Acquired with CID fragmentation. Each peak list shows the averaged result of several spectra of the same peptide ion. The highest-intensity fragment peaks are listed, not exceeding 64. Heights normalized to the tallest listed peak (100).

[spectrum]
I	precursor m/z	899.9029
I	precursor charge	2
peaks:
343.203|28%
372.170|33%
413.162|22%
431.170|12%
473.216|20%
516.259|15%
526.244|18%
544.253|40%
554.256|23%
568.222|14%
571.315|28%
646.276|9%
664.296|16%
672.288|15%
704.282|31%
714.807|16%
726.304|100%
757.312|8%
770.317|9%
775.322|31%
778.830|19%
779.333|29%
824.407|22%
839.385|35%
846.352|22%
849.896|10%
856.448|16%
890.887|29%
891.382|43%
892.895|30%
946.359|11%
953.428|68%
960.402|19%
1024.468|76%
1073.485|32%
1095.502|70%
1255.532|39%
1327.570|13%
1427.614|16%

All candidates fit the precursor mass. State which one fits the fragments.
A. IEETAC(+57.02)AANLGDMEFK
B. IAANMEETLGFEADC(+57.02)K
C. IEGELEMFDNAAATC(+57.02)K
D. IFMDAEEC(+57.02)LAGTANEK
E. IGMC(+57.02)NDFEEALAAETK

A, peptide IEETAC(+57.02)AANLGDMEFK.

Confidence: firm
Ions assigned: 372.170: b3 | 431.170: int(EETA) | 473.216: b4 | 516.259: a5 | 526.244: b5-18 | 544.253: b5 | 554.256: y4 | 704.282: b6 | 726.304: y6 | 757.312: b7-18 | 770.317: y14-17^2+ | 775.322: b7 | 778.830: y14^2+ | 779.333: y14^2+ M+1 | 839.385: y7 | 846.352: b8 | 890.887: p-18^2+ | 891.382: p-17^2+ | 953.428: y8 | 960.402: b9 | 1024.468: y9 | 1073.485: b10 | 1095.502: y10 | 1255.532: y11 | 1427.614: y13